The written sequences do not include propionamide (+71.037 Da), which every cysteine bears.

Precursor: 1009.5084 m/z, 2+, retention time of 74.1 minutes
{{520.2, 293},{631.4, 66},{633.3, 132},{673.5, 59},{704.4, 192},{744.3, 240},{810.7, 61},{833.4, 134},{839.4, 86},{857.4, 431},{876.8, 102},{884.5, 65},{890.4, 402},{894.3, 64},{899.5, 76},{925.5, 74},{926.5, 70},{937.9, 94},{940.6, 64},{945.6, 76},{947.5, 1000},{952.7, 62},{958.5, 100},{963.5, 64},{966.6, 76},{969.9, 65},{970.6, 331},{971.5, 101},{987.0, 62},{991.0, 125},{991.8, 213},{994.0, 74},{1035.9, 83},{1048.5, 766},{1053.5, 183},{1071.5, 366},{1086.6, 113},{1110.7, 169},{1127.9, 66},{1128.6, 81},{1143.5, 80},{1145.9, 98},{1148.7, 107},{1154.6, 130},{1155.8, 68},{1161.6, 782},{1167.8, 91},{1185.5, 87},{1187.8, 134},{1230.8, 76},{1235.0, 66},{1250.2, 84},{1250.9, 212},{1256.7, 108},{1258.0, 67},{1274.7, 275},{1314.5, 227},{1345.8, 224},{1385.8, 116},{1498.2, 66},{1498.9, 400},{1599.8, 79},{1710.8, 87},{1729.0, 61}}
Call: AMIEDIAILTGGEAITEDR (99%)
Modifications: none | Chemical formula: C85H144N22O32S | Theoretical neutral mass: 2017.0038 Da | Mass error: -0.8 ppm | Matched intensity: 67%
Fragment ions: 520.2 y4; 633.3 y5; 704.4 y6; 744.3 b7; 833.4 y7; 839.4 b8-H2O; 857.4 b8; 890.4 y8; 899.5 y17-H2O^2; 947.5 y9; 970.6 b9; 971.5 b9 isotope; 1048.5 y10; 1053.5 b10-H2O; 1071.5 b10; 1110.7 b11-H2O; 1128.6 b11; 1143.5 y11-H2O; 1161.6 y11; 1256.7 y12-H2O; 1274.7 y12; 1345.8 y13; 1385.8 b14; 1498.9 b15; 1599.8 b16; 1729.0 b17

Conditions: Sample details: run type: fraction series; organism: Methanosaeta and Candidatus Velamenicoccus archaeovorus (enrichment culture); material: cells; medium: methanogenic medium with limonene as carbon source; extract: 10 000 S pellet (10kS cells); fraction: gel slice 02. For digestion, trypsin was used. MS instrument: LTQ Orbitrap Velos | fragmentation: CID. Fragment masses are of low resolution, good to about 0.5 m/z.